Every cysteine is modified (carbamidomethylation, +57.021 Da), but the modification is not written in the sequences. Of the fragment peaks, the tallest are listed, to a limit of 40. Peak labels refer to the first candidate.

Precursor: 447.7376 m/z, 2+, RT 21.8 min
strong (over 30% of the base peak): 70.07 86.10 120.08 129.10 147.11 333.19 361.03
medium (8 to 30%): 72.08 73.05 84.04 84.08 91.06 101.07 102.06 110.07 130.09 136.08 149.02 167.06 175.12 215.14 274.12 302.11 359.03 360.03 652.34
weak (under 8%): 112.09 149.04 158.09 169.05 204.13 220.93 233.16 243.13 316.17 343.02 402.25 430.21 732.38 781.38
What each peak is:
86.10 imm. L/I
136.08 imm. Y
175.12 y1
652.34 y5
215.14 a2
84.04 imm. E-H2O
102.06 imm. E
781.38 y6
243.13 b2
112.09 imm. R-NH3
158.09 y1-NH3
Peptide: LESNYLR (0.90)
PTMs: none | Precursor mass error: -0.0 ppm | Share of listed intensity explained: 30% | Backbone bonds with an ion: 3 of 6 | Residues the ladder does not order: S3-L6

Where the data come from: Digested with trypsin. Dissociation method: HCD.